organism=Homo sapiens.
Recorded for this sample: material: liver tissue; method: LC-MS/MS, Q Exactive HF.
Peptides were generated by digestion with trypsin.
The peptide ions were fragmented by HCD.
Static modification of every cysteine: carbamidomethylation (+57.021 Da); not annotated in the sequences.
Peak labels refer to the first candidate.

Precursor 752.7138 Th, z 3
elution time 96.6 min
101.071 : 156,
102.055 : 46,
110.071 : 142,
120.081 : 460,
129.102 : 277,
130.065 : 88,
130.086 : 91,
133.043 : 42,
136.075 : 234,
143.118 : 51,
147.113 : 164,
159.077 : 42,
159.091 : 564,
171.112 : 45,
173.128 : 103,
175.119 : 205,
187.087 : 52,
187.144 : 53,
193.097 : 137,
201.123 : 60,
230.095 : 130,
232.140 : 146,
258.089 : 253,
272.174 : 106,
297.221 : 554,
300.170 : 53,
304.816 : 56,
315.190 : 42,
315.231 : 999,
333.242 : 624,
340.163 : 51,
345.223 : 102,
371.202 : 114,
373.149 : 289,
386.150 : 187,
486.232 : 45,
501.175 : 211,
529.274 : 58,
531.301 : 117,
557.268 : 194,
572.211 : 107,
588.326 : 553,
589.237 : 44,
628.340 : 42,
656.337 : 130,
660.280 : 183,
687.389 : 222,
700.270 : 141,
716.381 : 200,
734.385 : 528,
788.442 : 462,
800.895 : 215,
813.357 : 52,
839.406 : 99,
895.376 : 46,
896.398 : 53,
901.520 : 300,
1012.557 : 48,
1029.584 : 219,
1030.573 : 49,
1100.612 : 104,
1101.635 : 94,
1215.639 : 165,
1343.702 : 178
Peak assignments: 175.119: y1 +R; 232.140: y2 +G; 345.223: y3 +L; 531.301: y4 +W; 588.326: y5 +G; 687.389: y6 +V; 788.442: y7 +T; 901.520: y8 +L; 1029.584: y9 +Q; 1100.612: y10 +A; 1215.639: y11 +D; 1343.702: y12 +Q; 800.895: y14^2 +PC; 373.149: b3 +GEW; 486.232: b4 +L; 557.268: b5 +A; 656.337: b6 +V; 1012.557: y9-17; 159.077: a2; 529.274: a5; 628.340: a6; 386.150: int(PCQ); 501.175: int(PCQD); 572.211: int(PCQDA); 700.270: int(PCQDAQ); 101.071: imm(Q); 102.055: imm(E); 133.043: imm(C(cam)); 159.091: imm(W)
Leading candidate: GEWLAVPCQDAQLTVGWLGR [firm]
Chemical formula: C101H154N28O29S | Calculated monoisotopic mass: 2255.1157 Da | Error: +1.7 ppm | Explained intensity: 46% | Bonds covered: 16 of 19 | Source protein: Histidine ammonia-lyase (HAL, P42357) | Taxon: Homo sapiens | Measured neutral mass: 2255.120 Da | Order not shown by the fragments: G1-W3, P7-C8